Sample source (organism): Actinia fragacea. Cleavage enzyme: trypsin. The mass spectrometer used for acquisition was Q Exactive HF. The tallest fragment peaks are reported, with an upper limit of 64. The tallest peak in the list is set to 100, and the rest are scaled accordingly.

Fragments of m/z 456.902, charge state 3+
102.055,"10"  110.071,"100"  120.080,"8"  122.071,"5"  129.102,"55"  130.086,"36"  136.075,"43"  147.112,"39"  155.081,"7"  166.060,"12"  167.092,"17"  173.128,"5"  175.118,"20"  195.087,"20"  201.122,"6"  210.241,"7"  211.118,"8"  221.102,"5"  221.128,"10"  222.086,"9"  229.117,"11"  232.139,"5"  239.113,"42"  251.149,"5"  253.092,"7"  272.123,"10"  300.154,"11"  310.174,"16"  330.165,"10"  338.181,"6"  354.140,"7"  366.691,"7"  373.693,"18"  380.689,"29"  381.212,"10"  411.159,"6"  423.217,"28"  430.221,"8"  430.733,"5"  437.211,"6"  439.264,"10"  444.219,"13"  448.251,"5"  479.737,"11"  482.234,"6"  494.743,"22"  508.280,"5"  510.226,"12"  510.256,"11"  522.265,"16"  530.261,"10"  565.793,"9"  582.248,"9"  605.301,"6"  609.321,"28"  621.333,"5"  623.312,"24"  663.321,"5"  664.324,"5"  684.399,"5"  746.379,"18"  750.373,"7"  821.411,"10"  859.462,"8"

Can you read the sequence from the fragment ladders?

Precursor neutral mass is 1367.684 Da (m/z 456.902, charge state 3+).

The y series is read from the C-terminus and starts from water plus a proton (19.018):
y1 147.112: +128.094 = K
y2 310.174: +163.062 = Y
y3 381.212: +71.038 = A
y4 510.256: +129.044 = E
y5 609.321: +99.065 = V
y6 746.379: +137.058 = H
y7 859.462: +113.083 = L/I
Remaining mass between the last y ion and MH+: 509.23 = an unassigned stretch

b ladder, starting at 1.007 for a proton, read from the N-terminus:
b2 239.113: +238.106 = a mass that would fit H + T
b3 354.140: +115.027 = D
b4 411.159: +57.019 = G
b5 510.226: +99.067 = V
b6 623.312: +113.086 = L/I

What the steps support is (238.106 Da)DGVLHVEAYK; they leave the rest open. I and L are not distinguished.

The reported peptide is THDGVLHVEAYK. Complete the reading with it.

Gap 238.106 -> TH (238.107)
Calculated mass 1367.683 Da; observed 1367.684 Da.

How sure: 0.99
Peak annotations:
102.055: imm E
110.071: imm H
129.102: y1-H2O
130.086: y1-NH3
136.075: imm Y
147.112: y1
201.122: internal VE-CO
211.118: a2
221.102: b2-H2O
229.117: internal VE
239.113: b2
251.149: internal LH
253.092: internal HD
272.123: internal DGV
300.154: internal VEA
310.174: y2
354.140: b3
373.693: y6 2+
380.689: b7 2+
381.212: y3
411.159: b4
423.217: y11 3+
430.221: b8 2+
437.211: internal HVEA
482.234: a5
494.743: b9 2+
508.280: y9 2+
510.226: b5
510.256: y4
530.261: b10 2+
565.793: y10 2+
605.301: b6-H2O
609.321: y5
623.312: b6
746.379: y6
859.462: y7